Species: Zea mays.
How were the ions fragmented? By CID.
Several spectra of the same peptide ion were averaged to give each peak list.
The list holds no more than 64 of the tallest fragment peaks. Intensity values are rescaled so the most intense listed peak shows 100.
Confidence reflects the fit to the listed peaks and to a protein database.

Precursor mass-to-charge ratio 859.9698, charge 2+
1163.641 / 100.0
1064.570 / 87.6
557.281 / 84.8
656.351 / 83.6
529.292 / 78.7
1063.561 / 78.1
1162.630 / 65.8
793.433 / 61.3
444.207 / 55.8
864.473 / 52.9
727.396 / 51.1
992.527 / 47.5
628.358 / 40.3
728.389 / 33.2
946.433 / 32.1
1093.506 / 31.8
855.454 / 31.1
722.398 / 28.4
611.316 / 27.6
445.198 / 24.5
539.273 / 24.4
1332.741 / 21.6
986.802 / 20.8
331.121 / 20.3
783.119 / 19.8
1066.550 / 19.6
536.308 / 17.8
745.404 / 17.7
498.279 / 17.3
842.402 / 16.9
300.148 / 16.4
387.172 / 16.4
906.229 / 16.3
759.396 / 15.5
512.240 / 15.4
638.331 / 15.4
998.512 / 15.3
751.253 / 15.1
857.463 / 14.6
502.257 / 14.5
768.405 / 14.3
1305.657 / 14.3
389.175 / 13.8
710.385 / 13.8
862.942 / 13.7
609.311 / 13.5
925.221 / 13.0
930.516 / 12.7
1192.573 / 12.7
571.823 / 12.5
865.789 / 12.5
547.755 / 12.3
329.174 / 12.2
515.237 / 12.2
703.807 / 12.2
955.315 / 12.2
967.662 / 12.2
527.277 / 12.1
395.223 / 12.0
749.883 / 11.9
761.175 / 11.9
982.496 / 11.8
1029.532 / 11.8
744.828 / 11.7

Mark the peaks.
300.148 -> b3, 387.172 -> b4, 395.223 -> y3, 444.207 -> b5, 529.292 -> a6, 539.273 -> b6-18, 557.281 -> b6, 609.311 -> y5, 628.358 -> a7, 638.331 -> b7-18, 656.351 -> b7, 710.385 -> y14^2, 722.398 -> y6, 727.396 -> b8, 728.389 -> b8 M+1, 759.396 -> y15-17^2, 793.433 -> y7, 855.454 -> b9, 864.473 -> y8, 992.527 -> y9, 1063.561 -> y10, 1064.570 -> y10 M+1, 1162.630 -> y11, 1332.741 -> y13

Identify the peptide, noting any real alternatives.
ALDSGIVAQAALDVFTK
Confidence: confident

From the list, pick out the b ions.
b3, b4, b5, b6, b7, b8 and b9.